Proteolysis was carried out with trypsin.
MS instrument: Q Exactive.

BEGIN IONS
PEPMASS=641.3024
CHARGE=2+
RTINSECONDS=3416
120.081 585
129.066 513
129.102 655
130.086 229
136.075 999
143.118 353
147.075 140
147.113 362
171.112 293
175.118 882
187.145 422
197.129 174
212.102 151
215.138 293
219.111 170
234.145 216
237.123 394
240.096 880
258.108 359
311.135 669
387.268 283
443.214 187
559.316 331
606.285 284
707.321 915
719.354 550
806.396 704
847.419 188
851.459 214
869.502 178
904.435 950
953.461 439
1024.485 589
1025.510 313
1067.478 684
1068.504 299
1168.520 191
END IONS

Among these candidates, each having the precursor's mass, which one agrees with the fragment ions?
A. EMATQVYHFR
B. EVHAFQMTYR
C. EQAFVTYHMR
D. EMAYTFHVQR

C; EQAFVTYHMR.

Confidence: 0.99
Assignments: 136.075 is immonium Y | 707.321 is y5+ | 175.118 is y1+ | 240.096 is b2-H2O+ | 806.396 is y6+ | 311.135 is b3-H2O+ | 1024.485 is y8+ | 120.081 is immonium F | 953.461 is y7+ | 258.108 is b2+ | 606.285 is y4+ | 443.214 is y3+ | 219.111 is int(AF)